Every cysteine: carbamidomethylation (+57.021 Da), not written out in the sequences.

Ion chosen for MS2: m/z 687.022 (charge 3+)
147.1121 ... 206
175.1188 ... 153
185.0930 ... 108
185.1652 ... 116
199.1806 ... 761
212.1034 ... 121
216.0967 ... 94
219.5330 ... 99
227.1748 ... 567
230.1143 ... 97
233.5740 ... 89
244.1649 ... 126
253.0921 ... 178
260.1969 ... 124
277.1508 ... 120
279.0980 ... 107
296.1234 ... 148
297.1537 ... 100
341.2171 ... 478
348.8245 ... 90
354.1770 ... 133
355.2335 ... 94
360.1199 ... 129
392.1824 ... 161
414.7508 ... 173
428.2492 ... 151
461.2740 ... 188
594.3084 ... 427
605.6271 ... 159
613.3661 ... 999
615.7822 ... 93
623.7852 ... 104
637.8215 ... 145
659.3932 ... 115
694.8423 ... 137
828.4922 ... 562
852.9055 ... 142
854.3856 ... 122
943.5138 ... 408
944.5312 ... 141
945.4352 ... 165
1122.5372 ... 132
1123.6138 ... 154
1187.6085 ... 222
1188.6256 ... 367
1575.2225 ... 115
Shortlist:
1) LLQTTNNSPM[+15.9949]N[+0.9840]SKPQQIK (prob. 0.90)
2) LLQTTNNSP[+15.9949]MN[+0.9840]SKPQQIK (prob. 0.05)
Elemental formula: C86H147N25O31S
Monoisotopic mass: 2058.0416 Da
Explained intensity: 60%
Backbone bonds with an ion: 10 of 17
Protein match: GTP-binding protein 1 (Gtpbp1, O08582)
Position in protein: 573-590
Precursor neutral mass: 2058.044 Da
Residues whose order the peaks leave open: T4-N6, P9-M10, S12-K13, P14-Q16
Peak identities under the best match:
m/z 147.11: y1+
m/z 185.09: int(SP)
m/z 199.18: a2+
m/z 212.10: int(QT-H2O)
m/z 216.10: int(TN)
m/z 227.17: b2+
m/z 230.11: int(QT)
m/z 260.20: y2+
m/z 354.18: int(PQQ)
m/z 355.23: b3+
m/z 360.12: int(PM[+15.9949]N[+0.9840])
m/z 414.75: y7++
m/z 594.31: y10++
m/z 613.37: y5+
m/z 637.82: y11++
m/z 694.84: y12++
m/z 828.49: y7+
m/z 852.91: y15++
m/z 943.51: y8+
m/z 1123.61: y10-CH4SO+
m/z 1187.61: y10+

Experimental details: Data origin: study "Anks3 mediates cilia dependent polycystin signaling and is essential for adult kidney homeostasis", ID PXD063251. This sample is of Mus musculus origin. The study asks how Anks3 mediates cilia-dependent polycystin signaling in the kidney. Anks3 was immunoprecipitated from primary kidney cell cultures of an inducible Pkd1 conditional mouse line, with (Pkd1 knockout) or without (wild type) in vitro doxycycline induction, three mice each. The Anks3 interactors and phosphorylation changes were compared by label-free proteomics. Sample conditions: strain: Pkd1 flox/flox; Pax8rtTA; TetOCre; material: primary kidney cell culture; extract: anti-Anks3 immunoprecipitate, 75 kDa gel band. The protein sample was treated with trypsin for digestion. Instrument of acquisition: Q Exactive Plus.